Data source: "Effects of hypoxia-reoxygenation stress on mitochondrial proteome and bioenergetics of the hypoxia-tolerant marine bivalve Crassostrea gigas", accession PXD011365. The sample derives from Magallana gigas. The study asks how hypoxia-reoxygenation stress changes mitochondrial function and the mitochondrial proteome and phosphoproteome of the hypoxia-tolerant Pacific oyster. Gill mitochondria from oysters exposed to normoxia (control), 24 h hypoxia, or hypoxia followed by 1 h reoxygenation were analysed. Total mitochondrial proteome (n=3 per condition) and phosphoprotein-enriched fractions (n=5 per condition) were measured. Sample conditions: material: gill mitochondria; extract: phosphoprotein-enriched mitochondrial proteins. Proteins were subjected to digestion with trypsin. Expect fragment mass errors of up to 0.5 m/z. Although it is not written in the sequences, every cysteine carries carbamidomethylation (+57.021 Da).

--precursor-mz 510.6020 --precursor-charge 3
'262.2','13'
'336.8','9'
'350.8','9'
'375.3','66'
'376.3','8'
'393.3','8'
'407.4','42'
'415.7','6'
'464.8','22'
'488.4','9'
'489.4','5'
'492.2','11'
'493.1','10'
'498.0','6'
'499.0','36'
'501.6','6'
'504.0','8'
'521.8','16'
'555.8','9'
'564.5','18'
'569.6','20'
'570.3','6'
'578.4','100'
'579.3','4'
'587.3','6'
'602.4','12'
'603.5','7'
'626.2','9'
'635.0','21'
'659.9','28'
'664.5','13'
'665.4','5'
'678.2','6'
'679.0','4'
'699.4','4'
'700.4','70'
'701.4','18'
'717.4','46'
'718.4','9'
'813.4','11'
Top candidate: DGDKGNILDNLLSR 99%
Intensity explained: 69% | Backbone bonds with an ion: 7 of 13 | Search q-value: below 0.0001 | Measured neutral mass: 1528.784 Da | Order not fixed by the main ion series: D1-N6, S13-R14
What each peak is: 578.4 -> b11²⁺, 700.4 -> b7, 375.3 -> y3, 717.4 -> y6, 407.4 -> b8²⁺, 464.8 -> b9²⁺, 635.0 -> b12²⁺, 701.4 -> b7+i, 521.8 -> b10²⁺, 262.2 -> y2, 602.4 -> y5, 813.4 -> b8, 488.4 -> y4, 350.8 -> b7²⁺, 718.4 -> y6+i, 376.3 -> y3+i, 587.3 -> b6, 570.3 -> b6-NH3, 415.7 -> y7²⁺